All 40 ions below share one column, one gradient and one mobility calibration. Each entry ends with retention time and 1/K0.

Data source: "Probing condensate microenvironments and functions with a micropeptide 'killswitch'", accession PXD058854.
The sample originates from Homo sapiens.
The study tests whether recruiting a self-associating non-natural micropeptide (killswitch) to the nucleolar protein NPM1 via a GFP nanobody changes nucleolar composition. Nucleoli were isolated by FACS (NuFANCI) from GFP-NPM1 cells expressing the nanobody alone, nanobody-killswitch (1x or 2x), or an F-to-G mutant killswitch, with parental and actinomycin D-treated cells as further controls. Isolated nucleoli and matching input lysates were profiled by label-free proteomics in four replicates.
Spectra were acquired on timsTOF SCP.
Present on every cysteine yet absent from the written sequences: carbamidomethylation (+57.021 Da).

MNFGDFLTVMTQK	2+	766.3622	57.2	1.019
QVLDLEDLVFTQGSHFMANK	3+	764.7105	56.2	1.037
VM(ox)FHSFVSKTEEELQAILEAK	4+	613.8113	56.4	0.839
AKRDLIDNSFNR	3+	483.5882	20.0	0.767
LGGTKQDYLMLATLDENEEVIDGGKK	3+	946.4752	44.0	1.133
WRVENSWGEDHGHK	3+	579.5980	19.0	0.829
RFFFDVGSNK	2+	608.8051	35.7	0.908
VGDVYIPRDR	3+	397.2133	21.0	0.728
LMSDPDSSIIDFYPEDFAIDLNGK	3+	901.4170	60.5	1.087
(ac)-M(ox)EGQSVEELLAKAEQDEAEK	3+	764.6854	47.3	1.000
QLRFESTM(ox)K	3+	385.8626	15.9	0.728
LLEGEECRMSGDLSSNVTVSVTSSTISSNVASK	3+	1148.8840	40.1	1.172
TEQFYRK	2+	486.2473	12.4	0.803
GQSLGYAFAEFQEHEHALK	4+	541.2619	40.3	0.781
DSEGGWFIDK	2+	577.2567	36.0	0.860
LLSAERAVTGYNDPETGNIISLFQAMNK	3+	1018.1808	56.1	1.046
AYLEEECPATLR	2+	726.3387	28.4	0.983
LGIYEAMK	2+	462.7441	30.0	0.803
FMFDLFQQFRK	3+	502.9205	53.5	0.777
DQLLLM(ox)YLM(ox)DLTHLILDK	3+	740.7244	64.9	0.971
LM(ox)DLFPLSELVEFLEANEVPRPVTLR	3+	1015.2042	64.2	1.182
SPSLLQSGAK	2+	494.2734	20.3	0.808
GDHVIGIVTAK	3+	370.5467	23.5	0.732
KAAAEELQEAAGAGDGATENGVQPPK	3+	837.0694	26.6	1.077
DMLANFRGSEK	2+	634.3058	27.5	0.917
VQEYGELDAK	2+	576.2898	19.1	0.889
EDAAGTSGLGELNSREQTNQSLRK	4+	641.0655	22.1	0.899
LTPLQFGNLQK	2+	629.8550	39.4	0.931
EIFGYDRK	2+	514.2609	20.3	0.849
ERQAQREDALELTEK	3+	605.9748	18.7	0.820
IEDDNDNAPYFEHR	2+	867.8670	21.9	1.058
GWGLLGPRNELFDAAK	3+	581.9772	45.3	0.814
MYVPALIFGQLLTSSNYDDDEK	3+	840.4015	63.0	1.015
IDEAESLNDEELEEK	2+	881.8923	26.9	1.067
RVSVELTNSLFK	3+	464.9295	37.8	0.770
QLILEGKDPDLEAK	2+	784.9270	30.1	1.083
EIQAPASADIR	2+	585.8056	23.1	0.882
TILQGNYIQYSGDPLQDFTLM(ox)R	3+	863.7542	53.8	1.004
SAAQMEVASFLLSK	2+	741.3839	48.8	0.995
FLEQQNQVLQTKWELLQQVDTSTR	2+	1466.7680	47.4	1.417